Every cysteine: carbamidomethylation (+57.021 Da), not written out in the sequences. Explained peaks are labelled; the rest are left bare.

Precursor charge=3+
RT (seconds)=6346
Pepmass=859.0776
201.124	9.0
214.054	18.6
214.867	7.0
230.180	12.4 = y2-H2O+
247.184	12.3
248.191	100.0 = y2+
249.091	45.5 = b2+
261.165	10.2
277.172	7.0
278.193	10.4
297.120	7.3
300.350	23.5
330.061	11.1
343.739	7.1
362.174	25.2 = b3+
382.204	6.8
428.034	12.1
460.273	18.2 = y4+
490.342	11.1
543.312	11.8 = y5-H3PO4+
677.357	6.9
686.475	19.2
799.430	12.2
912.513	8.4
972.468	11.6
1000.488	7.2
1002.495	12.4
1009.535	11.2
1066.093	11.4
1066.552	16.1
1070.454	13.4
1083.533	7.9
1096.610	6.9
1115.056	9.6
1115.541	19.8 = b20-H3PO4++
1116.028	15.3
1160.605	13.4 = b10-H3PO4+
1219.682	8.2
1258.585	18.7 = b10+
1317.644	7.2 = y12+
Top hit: TM[Oxidation]IIS[Phospho]PER[Label:13C(6)]LDPFADGGK[Label:2H(4)]T[Phospho]PDPK[Label:2H(4)]
Certainty: 90%
Formula: C99[13C]6H163[2H]8N27O41P2S
Precursor mass error: +3.3 ppm
Share of listed intensity explained: 45%
Bond coverage: 5 of 21
Protein: Splicing factor 3B subunit 1 (SF3B1, O75533)
Protein positions: 125-146
Observed mass: 2574.211 Da
Residues the ladder does not order: T1-M2, I4-D10, P11-T18, P19-D20, P21-K22

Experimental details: Species: Homo sapiens. The sample: strain: Jurkat (CD22BBz CAR clone) co-incubated with NALM6; material: cells; time: 15 min co-incubation; extract: phosphopeptides (TiO2 and Fe-NTA enrichment); fraction: high pH fraction 6. The protease used was trypsin. MS instrument: Q Exactive HF-X | fragmentation: HCD.